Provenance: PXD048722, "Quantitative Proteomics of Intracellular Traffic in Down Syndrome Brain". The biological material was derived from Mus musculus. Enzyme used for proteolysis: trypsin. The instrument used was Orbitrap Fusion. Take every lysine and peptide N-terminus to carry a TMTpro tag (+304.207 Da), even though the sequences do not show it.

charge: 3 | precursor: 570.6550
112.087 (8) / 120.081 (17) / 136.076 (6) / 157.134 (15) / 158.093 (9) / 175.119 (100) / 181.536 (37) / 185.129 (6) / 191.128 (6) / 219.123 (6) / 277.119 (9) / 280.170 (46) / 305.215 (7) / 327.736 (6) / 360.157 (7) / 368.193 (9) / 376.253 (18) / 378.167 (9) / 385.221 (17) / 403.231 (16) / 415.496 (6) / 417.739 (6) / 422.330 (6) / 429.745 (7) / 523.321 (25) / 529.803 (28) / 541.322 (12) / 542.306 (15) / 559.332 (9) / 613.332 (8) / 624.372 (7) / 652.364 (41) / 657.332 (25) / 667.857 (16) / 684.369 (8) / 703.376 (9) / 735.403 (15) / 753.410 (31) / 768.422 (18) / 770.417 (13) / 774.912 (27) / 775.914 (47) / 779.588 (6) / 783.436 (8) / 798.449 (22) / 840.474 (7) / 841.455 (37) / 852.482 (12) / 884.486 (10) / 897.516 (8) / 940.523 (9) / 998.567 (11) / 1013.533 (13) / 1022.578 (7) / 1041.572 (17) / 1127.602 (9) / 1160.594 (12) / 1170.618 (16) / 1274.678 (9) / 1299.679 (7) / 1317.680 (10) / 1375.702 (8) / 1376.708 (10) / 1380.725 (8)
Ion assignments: 175.12 [y1], 403.23 [y3], 559.33 [y4], 280.17 [y4 2+], 429.75 [y7 2+], 529.80 [y9 2+], 667.86 [y11 2+], 376.25 [b1], 523.32 [b2], 652.36 [b3], 753.41 [b4], 852.48 [b5], 768.42 [b11 2+], 158.09 [y1-NH3], 385.22 [y3-H2O], 541.32 [y4-H2O], 542.31 [y4-NH3], 657.33 [y5-NH3], 770.42 [y6-NH3], 840.47 [y7-H2O], 841.46 [y7-NH3], 940.52 [y8-NH3], 1041.57 [y9-NH3], 1170.62 [y10-NH3], 1317.68 [y11-NH3], 735.40 [b4-H2O], 624.37 [a3], 157.13 [internal-AI-CO], 185.13 [internal-AI], 277.12 [internal-FE], 360.16 [internal-FET-H2O], 378.17 [internal-FET], 112.09 [imm. R-NH3], 120.08 [imm. F], 305.22 [intact tag]
Suggested sequence: AFETVAIDRLDR [50%]; else AFETVALDRLDR [50%]
The I/L forms fit the peaks equally well.
Precursor neutral mass: 1708.943 Da